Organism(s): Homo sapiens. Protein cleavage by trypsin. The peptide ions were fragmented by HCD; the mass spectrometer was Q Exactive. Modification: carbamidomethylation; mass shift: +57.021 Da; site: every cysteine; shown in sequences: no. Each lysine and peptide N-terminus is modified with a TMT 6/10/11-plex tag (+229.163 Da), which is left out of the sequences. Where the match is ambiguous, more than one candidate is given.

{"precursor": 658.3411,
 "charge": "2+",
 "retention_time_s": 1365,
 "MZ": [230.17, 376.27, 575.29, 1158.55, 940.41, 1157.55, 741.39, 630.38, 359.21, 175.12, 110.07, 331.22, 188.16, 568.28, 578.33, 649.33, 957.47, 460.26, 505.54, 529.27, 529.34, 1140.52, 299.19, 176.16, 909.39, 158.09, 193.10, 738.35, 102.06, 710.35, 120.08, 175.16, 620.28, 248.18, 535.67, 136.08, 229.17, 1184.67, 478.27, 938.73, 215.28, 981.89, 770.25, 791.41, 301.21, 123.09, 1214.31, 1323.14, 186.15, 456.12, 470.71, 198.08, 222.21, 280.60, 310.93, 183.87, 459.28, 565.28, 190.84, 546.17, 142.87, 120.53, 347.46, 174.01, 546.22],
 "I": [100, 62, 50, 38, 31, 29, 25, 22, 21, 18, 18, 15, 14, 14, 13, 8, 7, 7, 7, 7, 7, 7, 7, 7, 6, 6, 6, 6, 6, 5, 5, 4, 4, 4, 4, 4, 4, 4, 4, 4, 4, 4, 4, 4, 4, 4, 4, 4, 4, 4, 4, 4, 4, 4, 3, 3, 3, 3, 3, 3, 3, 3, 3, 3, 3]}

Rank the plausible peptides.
{"ETDYSDK": 0.95}

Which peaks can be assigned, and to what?
102.06 (imm(E)), 136.08 (imm(Y)), 230.17 (intact tag), 331.22 (a1), 359.21 (b1), 376.27 (y1), 460.26 (b2), 575.29 (b3), 578.33 (y3), 649.33 (prec-H2O^2), 710.35 (a4), 738.35 (b4), 741.39 (y4), 940.41 (b6), 957.47 (y6)

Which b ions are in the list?
b1, b2, b3, b4 and b6.

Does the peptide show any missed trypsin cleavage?
Missed cleavages: none.